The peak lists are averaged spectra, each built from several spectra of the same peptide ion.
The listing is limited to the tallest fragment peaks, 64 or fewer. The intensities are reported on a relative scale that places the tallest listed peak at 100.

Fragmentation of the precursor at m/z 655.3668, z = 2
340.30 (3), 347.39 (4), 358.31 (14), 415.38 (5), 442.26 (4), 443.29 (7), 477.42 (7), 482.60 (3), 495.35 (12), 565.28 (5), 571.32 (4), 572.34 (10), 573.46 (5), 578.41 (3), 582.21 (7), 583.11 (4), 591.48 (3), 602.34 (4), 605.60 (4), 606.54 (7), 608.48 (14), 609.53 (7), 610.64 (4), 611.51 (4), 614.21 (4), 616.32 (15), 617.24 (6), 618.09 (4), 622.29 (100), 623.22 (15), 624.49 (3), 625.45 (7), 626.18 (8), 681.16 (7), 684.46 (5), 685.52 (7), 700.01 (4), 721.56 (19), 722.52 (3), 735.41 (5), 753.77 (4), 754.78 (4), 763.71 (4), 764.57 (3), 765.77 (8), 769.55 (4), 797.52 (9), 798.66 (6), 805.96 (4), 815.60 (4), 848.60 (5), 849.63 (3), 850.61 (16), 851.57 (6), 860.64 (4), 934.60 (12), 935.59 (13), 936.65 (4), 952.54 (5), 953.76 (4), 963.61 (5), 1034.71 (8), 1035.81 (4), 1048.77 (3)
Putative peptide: QFALEILHPNK
Confidence in the match: near certain, 99%
Modified residues: none | Formula: C61H96N16O16
Annotated peaks:
340.30 3 y3-H2O+
347.39 4 b3+
358.31 14 y3+
415.38 5 unknown
442.26 4 b4-H2O+
443.29 7 b4-NH3+
477.42 7 unknown
482.60 3 unknown
495.35 12 y4+
565.28 5 unknown
571.32 4 b5-H2O+
572.34 10 b5-NH3+
573.46 5 b5-NH3+ M+1
578.41 3 unknown
582.21 7 unknown
583.11 4 unknown
591.48 3 unknown
602.34 4 unknown
605.60 4 unknown
606.54 7 unknown
608.48 14 y5+
609.53 7 y5+ M+1
610.64 4 unknown
611.51 4 unknown
614.21 4 unknown
616.32 15 unknown
617.24 6 unknown
618.09 4 unknown
622.29 100 unknown
623.22 15 unknown
624.49 3 unknown
625.45 7 unknown
626.18 8 unknown
681.16 7 unknown
684.46 5 b6-H2O+
685.52 7 b6-NH3+
700.01 4 unknown
721.56 19 y6+
722.52 3 y6+ M+1
735.41 5 unknown
753.77 4 unknown
754.78 4 unknown
763.71 4 unknown
764.57 3 unknown
765.77 8 unknown
769.55 4 unknown
797.52 9 b7-H2O+
798.66 6 b7-H2O+ M+1
805.96 4 unknown
815.60 4 b7+
848.60 5 unknown
849.63 3 unknown
850.61 16 y7+
851.57 6 y7+ M+1
860.64 4 unknown
934.60 12 b8-H2O+
935.59 13 b8-NH3+
936.65 4 b8-NH3+ M+1
952.54 5 b8+
953.76 4 unknown
963.61 5 y8+
1034.71 8 y9+
1035.81 4 y9+ M+1
1048.77 3 unknown

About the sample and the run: This sample is of Plasmodium falciparum origin. Fragmentation method: CID. Fragment tolerance: 0.5 m/z.